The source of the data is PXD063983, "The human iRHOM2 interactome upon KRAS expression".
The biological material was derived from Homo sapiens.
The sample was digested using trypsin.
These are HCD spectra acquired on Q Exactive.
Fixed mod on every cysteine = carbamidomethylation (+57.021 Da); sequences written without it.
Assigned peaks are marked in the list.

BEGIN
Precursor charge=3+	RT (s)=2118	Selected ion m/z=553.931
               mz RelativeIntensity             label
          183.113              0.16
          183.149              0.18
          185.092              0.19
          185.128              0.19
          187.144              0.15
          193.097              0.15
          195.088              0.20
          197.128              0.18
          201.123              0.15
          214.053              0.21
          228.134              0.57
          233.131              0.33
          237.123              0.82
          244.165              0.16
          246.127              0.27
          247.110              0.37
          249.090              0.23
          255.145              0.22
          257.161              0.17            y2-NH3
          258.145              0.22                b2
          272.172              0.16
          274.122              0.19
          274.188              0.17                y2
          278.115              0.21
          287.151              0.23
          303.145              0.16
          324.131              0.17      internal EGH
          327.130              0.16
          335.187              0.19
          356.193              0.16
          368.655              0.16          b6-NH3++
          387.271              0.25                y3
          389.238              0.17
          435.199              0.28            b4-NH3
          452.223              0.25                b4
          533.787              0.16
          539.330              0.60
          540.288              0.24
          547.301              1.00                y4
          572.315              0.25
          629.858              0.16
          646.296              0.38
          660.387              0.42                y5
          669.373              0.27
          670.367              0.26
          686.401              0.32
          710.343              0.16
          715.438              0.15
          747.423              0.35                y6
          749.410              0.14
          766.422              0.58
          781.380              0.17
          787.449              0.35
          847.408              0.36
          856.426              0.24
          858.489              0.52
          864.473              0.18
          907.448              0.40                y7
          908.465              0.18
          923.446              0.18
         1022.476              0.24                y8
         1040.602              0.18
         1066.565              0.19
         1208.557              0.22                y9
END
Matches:
1. KEGHWDCSICLVR (99%)
Modified residues: only the fixed ones
Elemental formula: C70H110N22O21S2
Theoretical neutral mass: 1658.7657 Da
Share of listed intensity explained: 25%
Bonds covered: 9 of 12
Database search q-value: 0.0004
Measured neutral mass: 1658.771 Da
Stretches of unproven order: K1-E2, G3-H4, V12-R13